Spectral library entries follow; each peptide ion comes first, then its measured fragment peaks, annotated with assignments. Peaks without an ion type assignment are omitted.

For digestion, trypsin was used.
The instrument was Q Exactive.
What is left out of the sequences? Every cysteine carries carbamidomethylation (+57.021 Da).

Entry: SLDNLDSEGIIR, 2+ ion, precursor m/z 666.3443
173.129 64 a(2)
175.119 11 y(1)
200.139 2 int NL-CO
201.123 19 b(2)
202.082 3 int DN-CO
228.134 1 int NL
229.119 3 int LD
230.077 11 int DN
271.176 3 y(2)-NH3
288.156 3 a(3)
288.203 7 y(2)
298.140 5 b(3)-H2O
316.150 7 b(3)
343.162 5 int LDN
389.131 2 int DSEG
401.288 2 y(3)
412.186 1 b(4)-H2O
413.166 4 b(4)-NH3
430.194 5 b(4)
458.309 23 y(4)
543.278 5 b(5)
587.351 10 y(5)
656.373 2 y(6)-H2O
657.360 1 y(6)-NH3
674.382 56 y(6)
771.400 5 y(7)-H2O
789.411 100 y(7)
902.494 28 y(8)
999.514 4 y(9)-NH3
1016.536 30 y(9)
1114.541 17 y(10)-NH3
1131.566 52 y(10)
Match confidence: almost certain